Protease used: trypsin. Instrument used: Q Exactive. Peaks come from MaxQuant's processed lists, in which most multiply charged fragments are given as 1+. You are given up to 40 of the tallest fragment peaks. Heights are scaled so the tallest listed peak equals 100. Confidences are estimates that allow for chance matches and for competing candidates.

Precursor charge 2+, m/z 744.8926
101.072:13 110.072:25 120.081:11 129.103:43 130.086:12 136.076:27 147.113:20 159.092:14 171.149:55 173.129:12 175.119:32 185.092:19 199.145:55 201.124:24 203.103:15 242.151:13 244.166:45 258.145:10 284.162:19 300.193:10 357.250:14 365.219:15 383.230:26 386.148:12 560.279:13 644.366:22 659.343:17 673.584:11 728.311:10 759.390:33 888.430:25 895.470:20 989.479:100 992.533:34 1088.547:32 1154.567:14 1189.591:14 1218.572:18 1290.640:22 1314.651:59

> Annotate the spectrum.
147.113	y1
244.166	y2
357.250	y3
644.366	y6
759.390	y7
888.430	y8
989.479	y9
1088.547	y10
1189.591	y11
1290.640	y12
199.145	b2
300.193	b3
129.103	y1-H2O
130.086	y1-NH3
383.230	b4-H2O
171.149	a2
173.129	internal VT-CO
185.092	internal TT-H2O
201.124	internal VT
203.103	internal TT

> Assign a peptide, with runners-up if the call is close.
1. VVTTVTEN(+0.98)GTELPK | 99%